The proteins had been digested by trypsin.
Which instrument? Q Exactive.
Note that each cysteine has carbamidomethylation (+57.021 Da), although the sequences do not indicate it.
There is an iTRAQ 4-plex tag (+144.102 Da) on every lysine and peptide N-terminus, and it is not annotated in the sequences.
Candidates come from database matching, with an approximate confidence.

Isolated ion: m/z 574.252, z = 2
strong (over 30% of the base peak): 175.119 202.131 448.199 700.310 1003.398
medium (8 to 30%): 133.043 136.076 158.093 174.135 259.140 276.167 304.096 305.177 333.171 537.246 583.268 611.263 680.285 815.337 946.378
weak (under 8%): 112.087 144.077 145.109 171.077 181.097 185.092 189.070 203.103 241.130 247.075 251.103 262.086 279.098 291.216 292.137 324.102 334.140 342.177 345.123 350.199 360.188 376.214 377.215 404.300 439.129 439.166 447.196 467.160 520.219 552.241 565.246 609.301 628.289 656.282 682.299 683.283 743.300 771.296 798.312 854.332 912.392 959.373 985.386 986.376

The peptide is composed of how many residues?
Residue count: 8.

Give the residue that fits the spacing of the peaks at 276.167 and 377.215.
The match is threonine (T): gap 101.048, residue mass 101.048.

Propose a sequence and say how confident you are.
GMDYCTTR
Probability correct: 99%

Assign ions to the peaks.
y1	175.119
y2	276.167
y3	377.215
y4	537.246
y5	700.310
y6	815.337
y7	946.378
b1	202.131
b2	333.171
b3	448.199
b4	611.263
b5	771.296
y1-17	158.093
y2-17	259.140
y3-17	360.188
y4-17	520.219
y5-18	682.299
y5-17	683.283
y6-17	798.312
b6-18	854.332
a1	174.135
a2	305.177
a4	583.268
a5	743.300
precursor-18(2+)	565.246
internal-TT-18	185.092
internal-TT	203.103
internal-MD	247.075
internal-DY-28	251.103
internal-CT	262.086
internal-DY	279.098
internal-YC	324.102
internal-DYC	439.129
imm(R-17)	112.087
imm(C(cam))	133.043
imm(Y)	136.076
whole tag	145.109